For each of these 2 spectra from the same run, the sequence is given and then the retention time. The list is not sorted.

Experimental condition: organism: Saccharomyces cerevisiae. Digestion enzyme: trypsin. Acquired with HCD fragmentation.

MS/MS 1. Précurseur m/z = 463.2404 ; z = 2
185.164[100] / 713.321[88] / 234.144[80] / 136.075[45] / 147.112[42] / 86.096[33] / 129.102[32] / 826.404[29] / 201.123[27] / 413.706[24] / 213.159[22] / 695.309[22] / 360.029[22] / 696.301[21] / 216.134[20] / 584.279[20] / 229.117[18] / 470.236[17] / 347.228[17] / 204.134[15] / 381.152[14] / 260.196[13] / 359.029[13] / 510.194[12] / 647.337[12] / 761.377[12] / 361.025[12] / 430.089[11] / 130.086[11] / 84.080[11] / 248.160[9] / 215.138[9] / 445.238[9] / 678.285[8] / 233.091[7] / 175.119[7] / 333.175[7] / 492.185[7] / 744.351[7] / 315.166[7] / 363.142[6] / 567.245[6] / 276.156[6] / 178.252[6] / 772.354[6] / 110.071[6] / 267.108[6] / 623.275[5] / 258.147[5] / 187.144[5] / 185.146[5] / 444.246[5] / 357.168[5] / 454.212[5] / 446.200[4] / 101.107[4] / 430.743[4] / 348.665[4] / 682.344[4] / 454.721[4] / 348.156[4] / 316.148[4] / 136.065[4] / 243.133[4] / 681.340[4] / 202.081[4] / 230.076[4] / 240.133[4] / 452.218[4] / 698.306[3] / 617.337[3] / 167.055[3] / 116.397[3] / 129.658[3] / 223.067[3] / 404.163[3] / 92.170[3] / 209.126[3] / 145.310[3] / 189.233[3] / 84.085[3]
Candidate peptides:
- VIENHEGK	0.99
Fragment ions:
- 147.11: y1
- 204.13: y2
- 333.18: y3
- 470.24: y4
- 584.28: y5
- 713.32: y6
- 357.17: y6²⁺
- 826.40: y7
- 413.71: y7²⁺
- 213.16: b2
- 129.10: y1-H2O
- 130.09: y1-NH3
- 315.17: y3-H2O
- 316.15: y3-NH3
- 567.25: y5-NH3
- 695.31: y6-H2O
- 696.30: y6-NH3
- 348.16: y6-H2O²⁺
- 185.16: a2
- 454.72: precursor-NH3²⁺
- 215.14: int IE-CO
- 243.13: int IE
- 267.11: int HE
- 363.14: int ENH-H2O
- 381.15: int ENH
- 510.19: int ENHE
- 84.08: immonium K-NH3
- 86.10: immonium L/I
- 101.11: immonium K
- 110.07: immonium H
RT (min): 29.3

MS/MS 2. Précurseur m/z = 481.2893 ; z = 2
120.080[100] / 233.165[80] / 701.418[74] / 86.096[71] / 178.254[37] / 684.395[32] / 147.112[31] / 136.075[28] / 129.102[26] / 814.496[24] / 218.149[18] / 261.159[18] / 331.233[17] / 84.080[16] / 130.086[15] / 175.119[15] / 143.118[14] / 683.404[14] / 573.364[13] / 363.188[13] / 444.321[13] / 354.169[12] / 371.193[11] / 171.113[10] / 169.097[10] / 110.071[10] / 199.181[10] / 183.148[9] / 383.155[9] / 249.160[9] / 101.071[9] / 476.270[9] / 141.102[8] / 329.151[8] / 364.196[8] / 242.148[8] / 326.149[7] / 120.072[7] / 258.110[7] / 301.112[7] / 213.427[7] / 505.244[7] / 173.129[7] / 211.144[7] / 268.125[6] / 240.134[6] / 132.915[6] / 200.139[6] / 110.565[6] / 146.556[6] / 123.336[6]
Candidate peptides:
- FLQELLAK	0.99
Fragment ions:
- 147.11: y1
- 218.15: y2
- 331.23: y3
- 444.32: y4
- 573.36: y5
- 701.42: y6
- 814.50: y7
- 261.16: b2
- 129.10: y1-H2O
- 130.09: y1-NH3
- 200.14: y2-H2O
- 683.40: y6-H2O
- 684.40: y6-NH3
- 233.17: a2
- 242.15: int LQ
- 258.11: int QE
- 371.19: int LQE
- 84.08: immonium K-NH3
- 86.10: immonium L/I
- 101.07: immonium Q
- 120.08: immonium F
RT (min): 89.5